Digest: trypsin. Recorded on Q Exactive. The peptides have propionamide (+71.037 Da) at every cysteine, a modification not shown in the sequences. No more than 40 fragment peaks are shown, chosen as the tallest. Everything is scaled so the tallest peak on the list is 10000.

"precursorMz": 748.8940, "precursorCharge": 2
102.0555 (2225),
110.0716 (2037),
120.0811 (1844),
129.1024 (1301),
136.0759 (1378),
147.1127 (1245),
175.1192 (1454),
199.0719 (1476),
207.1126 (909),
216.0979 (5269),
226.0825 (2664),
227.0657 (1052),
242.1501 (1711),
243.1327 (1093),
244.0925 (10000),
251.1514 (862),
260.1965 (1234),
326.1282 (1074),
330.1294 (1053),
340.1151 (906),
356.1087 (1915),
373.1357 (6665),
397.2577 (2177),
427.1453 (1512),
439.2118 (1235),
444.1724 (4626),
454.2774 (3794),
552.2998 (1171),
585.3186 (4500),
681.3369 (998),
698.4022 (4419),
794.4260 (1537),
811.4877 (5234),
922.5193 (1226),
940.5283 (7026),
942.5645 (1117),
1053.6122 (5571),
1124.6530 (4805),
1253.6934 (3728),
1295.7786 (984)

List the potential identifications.
NEEALELLMGHLK (99%)

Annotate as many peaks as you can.
147.1127,y1
260.1965,y2
397.2577,y3
454.2774,y4
585.3186,y5
698.4022,y6
811.4877,y7
940.5283,y8
1053.6122,y9
1124.6530,y10
1253.6934,y11
244.0925,b2
373.1357,b3
444.1724,b4
129.1024,y1-H2O
922.5193,y8-H2O
226.0825,b2-H2O
227.0657,b2-NH3
356.1087,b3-NH3
427.1453,b4-NH3
216.0979,a2
243.1327,int. LE
251.1514,int. HL
326.1282,int. MGH
330.1294,int. EEA
439.2118,int. LMGH
102.0555,imm E
110.0716,imm H

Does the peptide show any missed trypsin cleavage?
Zero.

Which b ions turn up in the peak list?
b2, b3 and b4.

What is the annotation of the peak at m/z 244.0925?
m/z 244.0925 is due to b2, that is, the first 2 residues (NE), charge 1+.